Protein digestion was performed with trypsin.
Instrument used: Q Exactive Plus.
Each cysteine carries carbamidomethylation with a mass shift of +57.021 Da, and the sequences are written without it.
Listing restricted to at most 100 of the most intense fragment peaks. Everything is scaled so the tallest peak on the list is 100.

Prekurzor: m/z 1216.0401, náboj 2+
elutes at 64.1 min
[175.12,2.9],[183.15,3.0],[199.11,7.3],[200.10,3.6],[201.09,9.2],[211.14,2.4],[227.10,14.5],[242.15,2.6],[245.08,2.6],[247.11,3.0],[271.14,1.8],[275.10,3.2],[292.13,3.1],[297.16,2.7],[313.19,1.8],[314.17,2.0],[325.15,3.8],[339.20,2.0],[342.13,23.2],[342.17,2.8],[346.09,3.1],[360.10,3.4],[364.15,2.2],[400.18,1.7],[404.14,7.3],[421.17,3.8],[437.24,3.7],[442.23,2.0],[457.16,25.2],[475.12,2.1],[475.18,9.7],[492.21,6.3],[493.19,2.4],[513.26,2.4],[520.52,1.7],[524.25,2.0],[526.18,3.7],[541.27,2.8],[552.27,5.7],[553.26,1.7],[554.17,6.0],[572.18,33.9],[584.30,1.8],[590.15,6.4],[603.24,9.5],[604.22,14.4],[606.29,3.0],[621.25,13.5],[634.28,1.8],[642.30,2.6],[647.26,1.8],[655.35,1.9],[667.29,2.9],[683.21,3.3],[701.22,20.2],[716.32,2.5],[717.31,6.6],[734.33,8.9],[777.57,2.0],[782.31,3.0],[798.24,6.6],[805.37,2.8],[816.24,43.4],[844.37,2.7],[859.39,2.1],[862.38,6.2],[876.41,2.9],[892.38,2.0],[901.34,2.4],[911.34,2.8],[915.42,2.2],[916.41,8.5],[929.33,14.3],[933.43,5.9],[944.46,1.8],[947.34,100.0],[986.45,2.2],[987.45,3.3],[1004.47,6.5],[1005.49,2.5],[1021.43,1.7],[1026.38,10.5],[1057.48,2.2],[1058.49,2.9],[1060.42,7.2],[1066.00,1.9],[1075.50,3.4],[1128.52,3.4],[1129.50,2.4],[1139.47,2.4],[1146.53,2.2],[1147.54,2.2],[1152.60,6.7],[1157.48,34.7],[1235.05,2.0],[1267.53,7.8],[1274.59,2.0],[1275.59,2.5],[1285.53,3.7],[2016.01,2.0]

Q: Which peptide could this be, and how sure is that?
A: QYEAEIQAAAAQPLPEDDDEDL (very high, 99%)

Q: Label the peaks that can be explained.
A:
947.34 → y8
1060.42 → y9
1157.48 → y10
1285.53 → y11
292.13 → b2
421.17 → b3
492.21 → b4
621.25 → b5
734.33 → b6
862.38 → b7
933.43 → b8
1004.47 → b9
1075.50 → b10
1146.53 → b11
1274.59 → b12
929.33 → y8-H2O
1139.47 → y10-H2O
1267.53 → y11-H2O
275.10 → b2-NH3
404.14 → b3-NH3
475.18 → b4-NH3
603.24 → b5-H2O
604.22 → b5-NH3
716.32 → b6-H2O
717.31 → b6-NH3
844.37 → b7-H2O
915.42 → b8-H2O
916.41 → b8-NH3
986.45 → b9-H2O
987.45 → b9-NH3
1057.48 → b10-H2O
1058.49 → b10-NH3
1128.52 → b11-H2O
1129.50 → b11-NH3
183.15 → internal PL-CO
199.11 → internal PE-CO
200.10 → internal QA
201.09 → internal EA
211.14 → internal PL
227.10 → internal PE
242.15 → internal IQ
245.08 → internal ED
271.14 → internal QAA
297.16 → internal AQP
313.19 → internal IQA
314.17 → internal AEI
339.20 → internal QPL
342.13 → internal PED
346.09 → internal DDD
360.10 → internal EDD
364.15 → internal YEA
442.23 → internal AEIQ
457.16 → internal PEDD
493.19 → internal YEAE
552.27 → internal PLPED
572.18 → internal PEDDD
667.29 → internal PLPEDD
701.22 → internal PEDDDE
1147.54 → b11 13C
1275.59 → b12 13C

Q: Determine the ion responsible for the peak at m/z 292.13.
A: m/z 292.13 is identified as b2, representing the first 2 residues (QY), charge 1+.

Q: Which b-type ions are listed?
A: b2, b3, b4, b5, b6, b7, b8, b9, b10, b11 and b12.